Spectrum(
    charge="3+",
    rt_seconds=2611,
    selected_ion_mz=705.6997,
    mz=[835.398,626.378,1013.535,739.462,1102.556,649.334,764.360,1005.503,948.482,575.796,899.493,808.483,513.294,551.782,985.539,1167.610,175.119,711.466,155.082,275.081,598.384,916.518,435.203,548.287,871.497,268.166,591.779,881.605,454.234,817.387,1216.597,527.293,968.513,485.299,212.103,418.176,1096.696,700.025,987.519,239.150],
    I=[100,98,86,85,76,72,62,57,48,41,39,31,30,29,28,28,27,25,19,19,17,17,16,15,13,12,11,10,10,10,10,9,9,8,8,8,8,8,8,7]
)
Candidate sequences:
  [Carbamidomethyl]-RWLLLC[Carbamidomethyl]NPGLADTIMER (0.70)
Observed mass: 2114.077 Da
Assignments:
  155.082 int PG
  175.119 y1
  212.103 int NP
  268.166 int PGL
  275.081 int C[Carbamidomethyl]N
  418.176 y3-17
  435.203 y3
  485.299 a3
  513.294 b3
  548.287 y4
  551.782 y10^2
  575.796 b9-17^2
  598.384 a4
  626.378 b4
  649.334 y5
  700.025 p-17^3
  711.466 a5
  739.462 b5
  764.360 y6
  817.387 y7-18
  835.398 y7
  871.497 a6
  899.493 b6
  948.482 y8
  985.539 a7
  1005.503 y9
  1013.535 b7
  1102.556 y10
  1167.610 b9
  1216.597 y11

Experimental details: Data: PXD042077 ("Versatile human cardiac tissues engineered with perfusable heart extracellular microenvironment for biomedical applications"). The material is from Sus scrofa domesticus. The digestion used trypsin. Instrument and fragmentation method: Q Exactive HF, HCD.